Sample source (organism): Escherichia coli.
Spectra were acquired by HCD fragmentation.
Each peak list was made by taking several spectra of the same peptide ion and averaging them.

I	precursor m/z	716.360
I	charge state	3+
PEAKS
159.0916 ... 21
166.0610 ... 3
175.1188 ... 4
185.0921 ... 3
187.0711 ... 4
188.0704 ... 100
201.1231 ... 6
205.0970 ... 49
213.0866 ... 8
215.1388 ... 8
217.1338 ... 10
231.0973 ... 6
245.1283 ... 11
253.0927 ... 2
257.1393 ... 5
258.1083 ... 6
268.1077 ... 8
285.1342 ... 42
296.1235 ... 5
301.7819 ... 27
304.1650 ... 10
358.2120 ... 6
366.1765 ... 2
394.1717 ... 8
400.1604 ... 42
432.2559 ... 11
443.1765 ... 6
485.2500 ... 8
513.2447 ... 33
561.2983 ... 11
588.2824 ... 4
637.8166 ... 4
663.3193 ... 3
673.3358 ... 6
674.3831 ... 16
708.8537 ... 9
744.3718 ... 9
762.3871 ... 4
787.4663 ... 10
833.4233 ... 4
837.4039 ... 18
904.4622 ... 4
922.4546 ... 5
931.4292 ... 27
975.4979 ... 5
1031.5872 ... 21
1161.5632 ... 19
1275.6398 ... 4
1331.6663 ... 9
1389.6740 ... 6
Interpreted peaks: y1 at 205.0970, y2 at 304.1650, b2 at 285.1342, b3 at 400.1604, b4 at 513.2447, b11(2+) at 588.2824, b12(2+) at 637.8166, b13(2+) at 673.3358, b14(2+) at 708.8537, b15(2+) at 744.3718, b17(2+) at 837.4039, b19(2+) at 922.4546, a2 at 257.1393, a4 at 485.2500, internal AAD at 258.1083, internal HDI at 366.1765, immonium W at 159.0916
Putative IDs:
1. FHDIPNTAAHAVAAAADLGVW: 99%
Chemical formula: C98H143N27O28
Cleavages seen: 11 of 20
Source protein: Orotidine 5'-phosphate decarboxylase (pyrF, P08244)
Taxon: Escherichia coli
Order not shown by the fragments: F1-H2, P5-A11, A16-D17, L18-G19